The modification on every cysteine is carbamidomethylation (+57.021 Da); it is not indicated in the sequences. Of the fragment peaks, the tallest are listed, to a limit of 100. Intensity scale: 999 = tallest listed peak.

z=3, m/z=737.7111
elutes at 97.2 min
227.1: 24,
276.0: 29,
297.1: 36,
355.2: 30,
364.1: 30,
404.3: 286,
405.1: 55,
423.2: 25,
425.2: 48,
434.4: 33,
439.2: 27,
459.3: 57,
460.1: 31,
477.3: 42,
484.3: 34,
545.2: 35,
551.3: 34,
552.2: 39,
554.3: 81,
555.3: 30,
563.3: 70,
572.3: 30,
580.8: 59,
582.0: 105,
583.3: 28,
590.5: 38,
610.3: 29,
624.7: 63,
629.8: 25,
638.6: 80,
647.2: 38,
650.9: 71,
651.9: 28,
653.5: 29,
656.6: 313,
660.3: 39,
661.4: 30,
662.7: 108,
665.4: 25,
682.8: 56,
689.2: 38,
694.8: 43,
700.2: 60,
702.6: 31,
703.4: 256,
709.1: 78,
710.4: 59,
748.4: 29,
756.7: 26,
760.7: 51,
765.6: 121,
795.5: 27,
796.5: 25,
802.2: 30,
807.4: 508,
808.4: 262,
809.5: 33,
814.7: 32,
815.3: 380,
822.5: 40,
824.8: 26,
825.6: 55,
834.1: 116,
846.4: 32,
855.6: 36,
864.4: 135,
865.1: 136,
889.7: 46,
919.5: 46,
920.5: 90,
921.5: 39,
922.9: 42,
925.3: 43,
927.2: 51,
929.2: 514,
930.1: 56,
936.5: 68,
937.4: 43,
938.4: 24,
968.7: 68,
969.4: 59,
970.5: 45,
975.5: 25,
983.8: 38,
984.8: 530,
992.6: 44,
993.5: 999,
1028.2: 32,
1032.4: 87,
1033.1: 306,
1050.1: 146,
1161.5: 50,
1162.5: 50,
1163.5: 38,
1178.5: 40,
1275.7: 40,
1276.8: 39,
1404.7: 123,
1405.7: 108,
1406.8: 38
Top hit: LLQEVVIDHDLEPFEASKE, 0.99
Modifications: none; Elemental formula: C99H155N23O34; Mass error: +0.4 ppm; Explained intensity: 52%; Bonds covered: 13 of 18; Observed mass: 2210.111 Da
Interpreted peaks: 227.1 b2+ | 276.0 y2+ | 355.2 b3+ | 404.3 y7++ | 434.4 y4+ | 484.3 b4+ | 545.2 y5-H2O+ | 563.3 y5+ | 582.0 b10++ | 583.3 b5+ | 638.6 b11++ | 662.7 y17+++ | 665.4 b6-NH3+ | 703.4 b12++ | 710.4 y6+ | 765.6 y13++ | 795.5 b7+ | 807.4 y7+ | 808.4 y7+ M+1 | 815.3 y14++ | 864.4 y15++ | 929.2 y16++ | 936.5 y8+ | 937.4 y8+ M+1 | 993.5 y17++ | 1032.4 b18++ or y9-NH3+ | 1275.7 b11+ | 1276.8 b11+ M+1 | 1404.7 b12+ | 1405.7 b12+ M+1

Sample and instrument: Sample from Schizosaccharomyces pombe OY26. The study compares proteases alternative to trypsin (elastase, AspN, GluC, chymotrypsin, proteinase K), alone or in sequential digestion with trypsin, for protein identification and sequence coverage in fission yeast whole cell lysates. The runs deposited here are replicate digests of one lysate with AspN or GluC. Conditions of this sample: strain: oy26; material: whole cell lysate; extract: in-gel digest with GluC. Cleaved with Glu-C. Instrument: LTQ Orbitrap Elite (fragmentation by CID). Fragment masses are of low resolution, good to about 0.5 m/z.